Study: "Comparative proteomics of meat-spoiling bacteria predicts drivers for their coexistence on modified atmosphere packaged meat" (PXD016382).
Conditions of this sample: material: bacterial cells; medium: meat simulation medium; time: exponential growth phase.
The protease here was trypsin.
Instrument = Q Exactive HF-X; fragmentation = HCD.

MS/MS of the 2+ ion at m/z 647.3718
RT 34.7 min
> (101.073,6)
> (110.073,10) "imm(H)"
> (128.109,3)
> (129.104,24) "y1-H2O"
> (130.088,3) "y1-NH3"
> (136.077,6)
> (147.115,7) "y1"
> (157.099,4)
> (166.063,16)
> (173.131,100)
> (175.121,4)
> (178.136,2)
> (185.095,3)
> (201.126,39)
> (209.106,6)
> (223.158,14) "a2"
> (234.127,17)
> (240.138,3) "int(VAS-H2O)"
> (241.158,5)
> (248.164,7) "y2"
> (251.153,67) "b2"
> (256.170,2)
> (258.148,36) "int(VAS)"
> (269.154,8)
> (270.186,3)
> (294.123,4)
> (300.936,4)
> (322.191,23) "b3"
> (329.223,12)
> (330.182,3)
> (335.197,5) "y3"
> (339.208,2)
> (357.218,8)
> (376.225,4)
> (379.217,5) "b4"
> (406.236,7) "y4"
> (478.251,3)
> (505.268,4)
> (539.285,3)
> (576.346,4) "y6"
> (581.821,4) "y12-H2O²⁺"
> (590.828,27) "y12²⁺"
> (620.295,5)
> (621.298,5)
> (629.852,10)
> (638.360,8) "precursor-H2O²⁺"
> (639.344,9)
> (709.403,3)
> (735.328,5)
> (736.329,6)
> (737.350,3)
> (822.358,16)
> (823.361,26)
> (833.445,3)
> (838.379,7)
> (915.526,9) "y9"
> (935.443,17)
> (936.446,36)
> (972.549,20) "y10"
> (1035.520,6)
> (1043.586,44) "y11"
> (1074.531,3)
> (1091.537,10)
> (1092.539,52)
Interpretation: LHAGPEIAVASTK
How sure: 0.99
Modifications: none
Molecular formula: C57H96N16O18
Theoretical neutral mass: 1292.7089 Da
Precursor mass error: +15.6 ppm
Explained intensity: 40%
Cleavages seen: 9 of 12
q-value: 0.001
Specificity: one end was not made by the enzyme
Order not shown by the fragments: P5-I7, A8-V9